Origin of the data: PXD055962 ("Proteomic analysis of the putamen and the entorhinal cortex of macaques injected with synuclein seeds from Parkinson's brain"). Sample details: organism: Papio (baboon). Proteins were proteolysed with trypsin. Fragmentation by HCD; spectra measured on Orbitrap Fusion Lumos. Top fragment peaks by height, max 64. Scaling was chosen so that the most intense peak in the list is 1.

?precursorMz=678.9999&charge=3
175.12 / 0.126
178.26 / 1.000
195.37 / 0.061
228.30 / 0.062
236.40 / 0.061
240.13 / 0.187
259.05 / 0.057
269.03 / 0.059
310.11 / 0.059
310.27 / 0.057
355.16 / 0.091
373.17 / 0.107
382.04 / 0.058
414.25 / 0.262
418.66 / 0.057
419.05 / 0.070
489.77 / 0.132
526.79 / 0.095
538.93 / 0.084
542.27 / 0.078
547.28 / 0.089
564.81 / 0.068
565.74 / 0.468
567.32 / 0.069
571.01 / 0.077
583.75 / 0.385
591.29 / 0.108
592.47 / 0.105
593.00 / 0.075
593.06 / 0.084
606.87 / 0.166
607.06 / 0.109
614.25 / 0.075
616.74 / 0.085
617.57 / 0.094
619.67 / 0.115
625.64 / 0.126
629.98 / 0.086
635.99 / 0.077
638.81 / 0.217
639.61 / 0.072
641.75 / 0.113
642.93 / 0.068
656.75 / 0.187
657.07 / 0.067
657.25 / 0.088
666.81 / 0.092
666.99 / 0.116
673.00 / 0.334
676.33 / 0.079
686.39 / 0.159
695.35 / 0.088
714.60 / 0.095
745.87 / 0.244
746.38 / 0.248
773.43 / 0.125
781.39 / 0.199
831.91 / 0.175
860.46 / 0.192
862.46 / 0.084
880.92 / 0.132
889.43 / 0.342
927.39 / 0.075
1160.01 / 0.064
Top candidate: EKDTATLNC(pam)QSSGSKPAAR (confidence 0.70)
Observed mass: 2033.978 Da
Peak assignments:
175.12 / 0.126 y1
178.26 / 1.000 unknown
195.37 / 0.061 unknown
228.30 / 0.062 unknown
236.40 / 0.061 unknown
240.13 / 0.187 b2-H2O
259.05 / 0.057 unknown
269.03 / 0.059 unknown
310.11 / 0.059 unknown
310.27 / 0.057 unknown
355.16 / 0.091 b3-H2O
373.17 / 0.107 b3
382.04 / 0.058 unknown
414.25 / 0.262 y4
418.66 / 0.057 unknown
419.05 / 0.070 unknown
489.77 / 0.132 unknown
526.79 / 0.095 unknown
538.93 / 0.084 unknown
542.27 / 0.078 unknown
547.28 / 0.089 unknown
564.81 / 0.068 unknown
565.74 / 0.468 unknown
567.32 / 0.069 unknown
571.01 / 0.077 unknown
583.75 / 0.385 unknown
591.29 / 0.108 unknown
592.47 / 0.105 unknown
593.00 / 0.075 unknown
593.06 / 0.084 unknown
606.87 / 0.166 unknown
607.06 / 0.109 unknown
614.25 / 0.075 unknown
616.74 / 0.085 unknown
617.57 / 0.094 unknown
619.67 / 0.115 unknown
625.64 / 0.126 unknown
629.98 / 0.086 unknown
635.99 / 0.077 y18+++
638.81 / 0.217 y12++
639.61 / 0.072 unknown
641.75 / 0.113 unknown
642.93 / 0.068 unknown
656.75 / 0.187 unknown
657.07 / 0.067 unknown
657.25 / 0.088 unknown
666.81 / 0.092 unknown
666.99 / 0.116 unknown
673.00 / 0.334 prec-H2O+++
676.33 / 0.079 unknown
686.39 / 0.159 y7
695.35 / 0.088 y13++
714.60 / 0.095 unknown
745.87 / 0.244 y14++
746.38 / 0.248 y14++ 13C
773.43 / 0.125 y8
781.39 / 0.199 y15++
831.91 / 0.175 y16++
860.46 / 0.192 y9
862.46 / 0.084 unknown
880.92 / 0.132 y17-NH3++
889.43 / 0.342 y17++
927.39 / 0.075 unknown
1160.01 / 0.064 unknown